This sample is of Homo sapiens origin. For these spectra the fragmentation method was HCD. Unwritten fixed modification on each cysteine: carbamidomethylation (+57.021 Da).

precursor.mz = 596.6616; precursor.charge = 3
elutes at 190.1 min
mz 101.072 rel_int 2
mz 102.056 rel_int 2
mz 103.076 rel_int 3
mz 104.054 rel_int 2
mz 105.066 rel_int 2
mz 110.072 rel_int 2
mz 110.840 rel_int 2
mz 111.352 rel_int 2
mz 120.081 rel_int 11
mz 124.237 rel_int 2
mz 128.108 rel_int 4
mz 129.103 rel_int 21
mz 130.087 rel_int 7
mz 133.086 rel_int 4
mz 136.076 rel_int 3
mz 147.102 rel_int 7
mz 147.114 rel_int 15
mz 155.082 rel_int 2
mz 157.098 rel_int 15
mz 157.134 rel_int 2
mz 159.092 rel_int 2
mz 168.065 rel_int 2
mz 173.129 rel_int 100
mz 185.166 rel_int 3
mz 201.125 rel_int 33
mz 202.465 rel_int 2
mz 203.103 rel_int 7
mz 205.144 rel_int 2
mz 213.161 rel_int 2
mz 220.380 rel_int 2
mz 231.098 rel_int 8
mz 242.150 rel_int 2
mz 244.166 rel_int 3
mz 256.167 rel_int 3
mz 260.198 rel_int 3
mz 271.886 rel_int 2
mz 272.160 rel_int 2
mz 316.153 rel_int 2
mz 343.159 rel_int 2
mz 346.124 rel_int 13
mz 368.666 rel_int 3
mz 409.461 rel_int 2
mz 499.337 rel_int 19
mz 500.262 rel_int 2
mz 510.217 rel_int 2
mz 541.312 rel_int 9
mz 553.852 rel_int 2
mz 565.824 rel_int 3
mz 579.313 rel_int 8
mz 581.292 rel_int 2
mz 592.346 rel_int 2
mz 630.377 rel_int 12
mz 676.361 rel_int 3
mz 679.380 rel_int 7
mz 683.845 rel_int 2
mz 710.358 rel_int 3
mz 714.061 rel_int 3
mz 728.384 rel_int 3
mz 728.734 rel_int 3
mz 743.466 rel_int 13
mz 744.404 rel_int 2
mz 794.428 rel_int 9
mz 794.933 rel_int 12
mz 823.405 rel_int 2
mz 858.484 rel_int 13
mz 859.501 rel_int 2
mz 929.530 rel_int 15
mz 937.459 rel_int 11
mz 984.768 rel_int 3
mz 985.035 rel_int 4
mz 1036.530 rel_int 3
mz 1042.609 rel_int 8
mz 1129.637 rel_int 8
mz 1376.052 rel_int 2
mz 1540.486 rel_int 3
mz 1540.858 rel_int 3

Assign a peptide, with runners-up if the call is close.
SITEDLSLADLMPRVK (confidence 99%)

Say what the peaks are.
173.129 [a_2] | 201.125 [b_2] | 129.103 [y_1-H2O] | 499.337 [y_4] | 147.114 [y_1] | 929.530 [y_8] | 743.466 [y_6] | 346.124 [internal-TED] | 858.484 [y_7] | 794.933 [y_14(2+) isotope] | 630.377 [y_5] | 794.428 [y_14(2+)] | 1129.637 [y_10] | 1042.609 [y_9] | 231.098 [internal-TE] | 203.103 [internal-TE-CO] | 130.087 [y_1-NH3] | 679.380 [y_12(2+)] | 272.160 [internal-SLA] | 104.054 [imm M] | 102.056 [imm E] | 316.153 [internal-DLS]

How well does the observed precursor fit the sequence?
Against the calculated m/z of 596.6572, the error is +7.3 ppm.

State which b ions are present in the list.
b2.